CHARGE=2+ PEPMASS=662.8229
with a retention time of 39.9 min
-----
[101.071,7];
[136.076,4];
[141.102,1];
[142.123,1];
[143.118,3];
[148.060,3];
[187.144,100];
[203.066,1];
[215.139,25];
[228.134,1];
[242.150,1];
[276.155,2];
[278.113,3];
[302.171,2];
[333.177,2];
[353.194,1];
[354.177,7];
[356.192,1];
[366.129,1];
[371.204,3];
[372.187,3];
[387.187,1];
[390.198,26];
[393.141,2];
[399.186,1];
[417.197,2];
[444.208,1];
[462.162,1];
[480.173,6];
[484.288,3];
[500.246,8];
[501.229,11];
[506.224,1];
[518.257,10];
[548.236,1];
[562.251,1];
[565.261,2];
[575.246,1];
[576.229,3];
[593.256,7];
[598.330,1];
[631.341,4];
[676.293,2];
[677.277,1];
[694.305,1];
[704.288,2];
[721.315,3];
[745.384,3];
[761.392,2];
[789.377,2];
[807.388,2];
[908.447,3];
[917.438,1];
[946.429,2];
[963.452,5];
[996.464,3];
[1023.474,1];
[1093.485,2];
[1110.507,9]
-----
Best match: TLSDYNIQK[+114.0429]E [0.99]
Modifications: a diglycine remnant of ubiquitin on K9
Elemental formula: C56H89N15O22
Theoretical neutral mass: 1323.6307 Da
Precursor mass error: +0.4 ppm
Termini: one end was not made by the enzyme
Marked peaks: y(1) at 148.060 | y(2) at 390.198 | y(3) at 518.257 | y(4) at 631.341 | y(5) at 745.384 | y(6) at 908.447 | y(7) at 1023.474 | y(8) at 1110.507 | b(2) at 215.139 | b(3) at 302.171 | b(4) at 417.197 | b(6) at 694.305 | b(7) at 807.388 | y(2)-H2O at 372.187 | y(3)-H2O at 500.246 | y(3)-NH3 at 501.229 | y(8)-NH3 at 1093.485 | b(4)-H2O at 399.186 | b(5)-H2O at 562.251 | b(6)-H2O at 676.293 | b(6)-NH3 at 677.277 | b(7)-H2O at 789.377 | b(8)-H2O at 917.438 | a(2) at 187.144 | internal-SD at 203.066 | internal-NI at 228.134 | internal-IQ at 242.150 | internal-YN at 278.113 | internal-NIQ at 356.192 | internal-SDY at 366.129 | internal-QK[+114.0429] at 371.204 | internal-DYN at 393.141 | internal-SDYN at 480.173 | internal-IQK[+114.0429] at 484.288 | internal-DYNI at 506.224 | internal-NIQK[+114.0429] at 598.330 | immonium Q at 101.071 | immonium Y at 136.076

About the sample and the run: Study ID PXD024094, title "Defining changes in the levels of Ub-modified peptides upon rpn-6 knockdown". Material from Caenorhabditis elegans was analysed. Sample details: material: whole worms; genotype: wild type; time: day 5 of adulthood; extract: diGly (K-ε-GG) peptide enrichment; treatment: rpn-6 RNAi. Proteins were proteolysed with trypsin. Acquired on Q Exactive HF with HCD.